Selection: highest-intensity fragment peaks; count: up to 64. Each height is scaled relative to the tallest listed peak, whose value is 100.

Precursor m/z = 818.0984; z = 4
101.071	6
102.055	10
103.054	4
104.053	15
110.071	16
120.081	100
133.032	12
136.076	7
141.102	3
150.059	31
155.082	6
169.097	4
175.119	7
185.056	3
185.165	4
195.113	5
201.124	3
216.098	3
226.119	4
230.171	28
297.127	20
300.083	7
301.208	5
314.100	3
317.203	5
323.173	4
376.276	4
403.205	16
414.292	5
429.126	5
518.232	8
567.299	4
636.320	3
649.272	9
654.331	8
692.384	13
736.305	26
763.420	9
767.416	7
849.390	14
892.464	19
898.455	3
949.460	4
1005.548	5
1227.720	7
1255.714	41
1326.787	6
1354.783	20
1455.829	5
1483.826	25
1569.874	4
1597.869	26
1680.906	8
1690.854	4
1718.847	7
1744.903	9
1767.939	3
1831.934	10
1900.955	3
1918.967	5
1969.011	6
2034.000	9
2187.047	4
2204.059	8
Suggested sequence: (+229.16)-SYSSLMK(+229.16)VENM(+15.99)SSNQDGNDS(+79.97)DEFM, probability 70% or (+229.16)-SYSSLMK(+229.16)VENM(+15.99)SS(+79.97)NQDGNDSDEFM, probability 20%
Positional isomers that this scan does not fully resolve.
Protein: Coiled-coil domain-containing protein 25 (CCDC25, Q86WR0)
Protein's organism: Homo sapiens
Neutral mass: 3268.364 Da
Peak annotations for the first candidate:
- y1 +M, 150.059
- y2 +F, 297.127
- b1 +(+229.16)-S, 317.203
- b3 +YS, 567.299
- b4 +S, 654.331
- b5 +L, 767.416
- b6 +M, 898.455
- b7 +K(+229.16), 1255.714
- b8 +V, 1354.783
- b9 +E, 1483.826
- b10 +N, 1597.869
- b11 +M(+15.99), 1744.903
- b12 +S, 1831.934
- b13 +S, 1918.967
- b4-H2O, 636.320
- b11-CH4SO, 1680.906
- b12-CH4SO, 1767.939
- b13-H2O, 1900.955
- b14-CH4SO, 1969.011
- a7, 1227.720
- a8, 1326.787
- a9, 1455.829
- a10, 1569.874
- internal SL, 201.124
- imm(Q), 101.071
- imm(E), 102.055
- imm(M), 104.053
- imm(F), 120.081
- imm(Y), 136.076
- intact tag, 230.171

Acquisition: Organism: Homo sapiens. Conditions of this sample: strain: iPSC line with NKX2-1 GFP and SFTPC tdTomato reporters; material: iPSC-derived alveolar epithelial type 2 cells; genotype: doxycycline-inducible KRAS G12D in AAVS1; extract: phosphopeptide enrichment; tmt mix: doxycycline vs vehicle. Proteolysis: trypsin. Note that the instrument was Q Exactive HF-X. Note that fragments of known charge are reported as if singly charged.